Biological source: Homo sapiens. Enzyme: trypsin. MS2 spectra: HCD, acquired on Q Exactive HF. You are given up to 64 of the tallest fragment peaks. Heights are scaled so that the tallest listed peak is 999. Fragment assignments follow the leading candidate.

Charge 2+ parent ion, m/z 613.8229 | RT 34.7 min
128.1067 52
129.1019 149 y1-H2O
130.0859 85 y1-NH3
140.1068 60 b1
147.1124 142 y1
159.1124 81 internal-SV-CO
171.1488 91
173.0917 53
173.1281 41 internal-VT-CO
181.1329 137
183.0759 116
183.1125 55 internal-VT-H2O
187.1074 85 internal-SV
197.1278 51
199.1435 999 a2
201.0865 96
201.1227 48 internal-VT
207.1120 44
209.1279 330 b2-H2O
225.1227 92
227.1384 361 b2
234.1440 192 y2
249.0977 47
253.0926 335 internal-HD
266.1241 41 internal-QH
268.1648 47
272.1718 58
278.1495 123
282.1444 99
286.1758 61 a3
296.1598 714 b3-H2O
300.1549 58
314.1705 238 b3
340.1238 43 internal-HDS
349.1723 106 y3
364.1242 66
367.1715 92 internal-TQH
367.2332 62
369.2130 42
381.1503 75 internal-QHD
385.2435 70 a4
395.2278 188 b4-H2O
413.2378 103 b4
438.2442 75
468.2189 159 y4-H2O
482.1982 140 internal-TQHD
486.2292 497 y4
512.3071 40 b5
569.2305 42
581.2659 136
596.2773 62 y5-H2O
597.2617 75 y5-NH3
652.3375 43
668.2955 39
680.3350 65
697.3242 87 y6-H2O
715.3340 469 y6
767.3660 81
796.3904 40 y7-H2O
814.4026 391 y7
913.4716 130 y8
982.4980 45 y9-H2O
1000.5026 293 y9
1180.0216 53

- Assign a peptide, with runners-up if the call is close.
  [Delta:H(2)C(2)]-LSSVVTQHDSK
Est. probability: 90%

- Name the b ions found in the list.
  b1, b2, b3, b4 and b5.